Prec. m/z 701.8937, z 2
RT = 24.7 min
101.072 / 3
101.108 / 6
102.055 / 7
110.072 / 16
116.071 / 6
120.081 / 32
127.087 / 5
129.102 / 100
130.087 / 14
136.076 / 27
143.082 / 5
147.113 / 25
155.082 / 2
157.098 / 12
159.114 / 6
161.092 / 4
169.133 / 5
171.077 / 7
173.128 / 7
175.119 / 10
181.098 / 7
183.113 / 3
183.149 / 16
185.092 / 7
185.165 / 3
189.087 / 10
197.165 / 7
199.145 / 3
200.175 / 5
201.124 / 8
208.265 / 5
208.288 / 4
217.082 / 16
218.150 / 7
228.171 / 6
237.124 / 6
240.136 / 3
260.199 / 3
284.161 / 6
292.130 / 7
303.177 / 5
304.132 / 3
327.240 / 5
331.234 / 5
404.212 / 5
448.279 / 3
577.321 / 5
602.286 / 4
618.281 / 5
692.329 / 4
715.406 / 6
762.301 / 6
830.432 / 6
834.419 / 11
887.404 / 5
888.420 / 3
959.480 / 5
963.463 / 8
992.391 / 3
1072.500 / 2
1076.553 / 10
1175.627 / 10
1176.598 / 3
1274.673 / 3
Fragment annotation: [(129.10, "y1-H2O"), (147.11, "y1"), (130.09, "y1-NH3"), (834.42, "y8"), (1076.55, "y10"), (1175.63, "y11"), (963.46, "y9"), (102.06, "immonium E"), (101.11, "a1"), (228.17, "b2"), (577.32, "y5"), (327.24, "b3"), (200.18, "a2"), (448.28, "y4"), (260.20, "y2"), (1274.67, "y12")]
Best hit: KVVLEAADESTLK
Reliability: 0.99
Modifications: none | Chemical formula: C61H107N15O22 | Bond coverage: 9 of 12 | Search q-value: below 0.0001 | Protein match: peptidyl-tRNA hydrolase (PTRHD1, A0ABI7WXJ5) | Position in protein: 80-92 | Observed mass: 1401.773 Da | Residues the ladder does not order: A6-D8, S10-T11

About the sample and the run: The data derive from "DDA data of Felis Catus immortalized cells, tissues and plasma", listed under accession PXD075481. The biological material was derived from Felis catus. Sample conditions: material: brain tissue; health: healthy. Protein cleavage by trypsin. Instrument = Q Exactive HF; fragmentation = HCD.